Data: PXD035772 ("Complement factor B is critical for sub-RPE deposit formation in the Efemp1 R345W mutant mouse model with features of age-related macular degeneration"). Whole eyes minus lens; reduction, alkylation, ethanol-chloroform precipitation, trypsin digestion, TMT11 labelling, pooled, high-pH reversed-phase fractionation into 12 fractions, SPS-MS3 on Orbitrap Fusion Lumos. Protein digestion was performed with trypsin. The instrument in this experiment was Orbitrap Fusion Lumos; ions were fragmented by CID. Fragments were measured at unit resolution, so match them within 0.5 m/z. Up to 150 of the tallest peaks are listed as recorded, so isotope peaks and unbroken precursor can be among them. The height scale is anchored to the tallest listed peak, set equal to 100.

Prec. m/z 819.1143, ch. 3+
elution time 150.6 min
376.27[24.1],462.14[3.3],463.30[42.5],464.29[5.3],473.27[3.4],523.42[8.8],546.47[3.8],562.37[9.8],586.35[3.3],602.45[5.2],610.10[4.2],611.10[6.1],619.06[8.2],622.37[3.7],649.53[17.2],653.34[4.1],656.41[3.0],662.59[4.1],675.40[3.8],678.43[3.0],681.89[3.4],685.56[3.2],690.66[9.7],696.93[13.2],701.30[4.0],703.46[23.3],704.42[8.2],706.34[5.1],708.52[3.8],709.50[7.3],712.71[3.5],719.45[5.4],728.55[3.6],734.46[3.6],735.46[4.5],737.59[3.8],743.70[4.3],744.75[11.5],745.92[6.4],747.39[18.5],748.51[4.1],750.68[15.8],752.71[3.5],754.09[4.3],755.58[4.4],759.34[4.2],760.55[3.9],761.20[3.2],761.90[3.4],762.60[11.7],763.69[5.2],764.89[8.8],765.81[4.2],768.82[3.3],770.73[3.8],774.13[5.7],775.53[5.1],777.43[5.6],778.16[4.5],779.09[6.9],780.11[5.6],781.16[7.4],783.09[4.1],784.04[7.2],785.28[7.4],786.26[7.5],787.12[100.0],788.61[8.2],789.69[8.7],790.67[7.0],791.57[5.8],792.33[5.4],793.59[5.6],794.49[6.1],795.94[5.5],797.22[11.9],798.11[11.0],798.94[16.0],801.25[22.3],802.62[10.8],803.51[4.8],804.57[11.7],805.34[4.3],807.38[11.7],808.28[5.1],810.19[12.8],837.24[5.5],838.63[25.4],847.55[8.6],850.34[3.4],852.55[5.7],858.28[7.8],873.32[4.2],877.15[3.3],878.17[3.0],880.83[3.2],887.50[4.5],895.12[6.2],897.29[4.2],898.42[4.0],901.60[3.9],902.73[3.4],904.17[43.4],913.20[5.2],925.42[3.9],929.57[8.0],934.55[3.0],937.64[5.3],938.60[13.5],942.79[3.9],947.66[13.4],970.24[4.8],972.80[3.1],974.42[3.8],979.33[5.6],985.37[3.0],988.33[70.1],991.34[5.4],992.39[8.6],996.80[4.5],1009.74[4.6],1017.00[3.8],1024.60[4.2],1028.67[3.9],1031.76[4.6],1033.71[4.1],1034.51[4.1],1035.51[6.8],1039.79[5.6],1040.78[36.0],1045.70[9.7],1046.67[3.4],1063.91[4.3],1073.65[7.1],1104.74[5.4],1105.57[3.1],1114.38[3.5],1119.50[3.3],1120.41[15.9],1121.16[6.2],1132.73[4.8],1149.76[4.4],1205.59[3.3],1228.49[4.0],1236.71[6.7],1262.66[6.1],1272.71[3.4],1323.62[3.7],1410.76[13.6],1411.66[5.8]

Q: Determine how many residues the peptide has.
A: The peptide has 20 residues.

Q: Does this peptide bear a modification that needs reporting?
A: Yes. Present: a TMT 6/10/11-plex tag on the N-terminus and a TMT 6/10/11-plex tag on K20.

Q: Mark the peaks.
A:
988.33,b18-18(2+)
904.17,b16(2+)
463.30,y2
1040.78,b19(2+)
838.63,b15-18(2+)
376.27,y1
703.46,b5
649.53,y4
1410.76,b12
938.60,b17-18(2+)
947.66,b17(2+)
696.93,b12-18(2+)
762.60,y5
562.37,y3
1045.70,y8
523.42,y8(2+)
847.55,b15(2+)
704.42,b5 M+1
619.06,b10(2+)
1073.65,b9
1236.71,b10
1411.66,b12 M+1
464.29,y2 M+1
763.69,y5 M+1
602.45,b4
1132.73,y9
1323.62,b11
1046.67,y8 M+1

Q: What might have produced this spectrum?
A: [TMT6plex]-ASLTTPGSEYSSPSVISVSK[TMT6plex] (confidence 0.99)

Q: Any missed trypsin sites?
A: No, none.

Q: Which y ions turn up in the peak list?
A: y1, y2, y3, y4, y5, y8 and y9.